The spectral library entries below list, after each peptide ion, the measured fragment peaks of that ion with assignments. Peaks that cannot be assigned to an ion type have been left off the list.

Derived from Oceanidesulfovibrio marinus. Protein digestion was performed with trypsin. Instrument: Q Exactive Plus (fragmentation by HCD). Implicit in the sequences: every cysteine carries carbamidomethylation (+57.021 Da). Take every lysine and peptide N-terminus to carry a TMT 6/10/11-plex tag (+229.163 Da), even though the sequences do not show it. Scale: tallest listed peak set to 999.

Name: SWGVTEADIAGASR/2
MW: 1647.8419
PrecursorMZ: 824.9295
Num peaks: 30
112.087 42 immonium R-NH3
158.092 69 y1-NH3
175.119 354 y1
230.170 674 cleaved tag
245.124 105 y2-NH3
262.150 41 y2
289.207 103 a1
317.202 402 b1
373.182 63 y4-NH3
390.209 64 y4
444.219 44 y5-NH3
461.246 88 y5
475.285 87 a2
503.281 188 b2
560.302 170 b3
574.330 999 y6
631.374 77 a4
659.371 260 b4
689.357 55 y7
760.396 209 y8
815.923 316 precursor-H2O++
889.454 131 b6
960.500 63 b7
990.483 193 y10
1075.524 559 b8
1089.552 62 y11
1146.573 174 y12
1188.607 74 b9
1259.639 76 b10
1332.650 182 y13
Match probability: 99%

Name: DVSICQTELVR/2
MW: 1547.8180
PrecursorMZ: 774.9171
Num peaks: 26
133.043 101 immonium C(cam)
158.092 65 y1-NH3
175.119 999 y1
230.113 110 int. QT
230.170 569 cleaved tag
257.160 106 y2-NH3
274.187 80 y2
345.196 665 b1
370.244 63 y3-NH3
387.271 254 y3
416.270 129 a2
444.265 313 b2
531.296 203 b3
644.383 233 b4
745.424 57 y6
765.909 226 precursor-H2O++
766.408 264 precursor-NH3++
804.410 129 b5
905.448 168 y7
932.470 108 b6
1018.536 88 y8
1105.565 262 y9
1162.561 191 b8
1204.636 273 y10
1275.639 132 b9
1374.711 100 b10
Match probability: 99%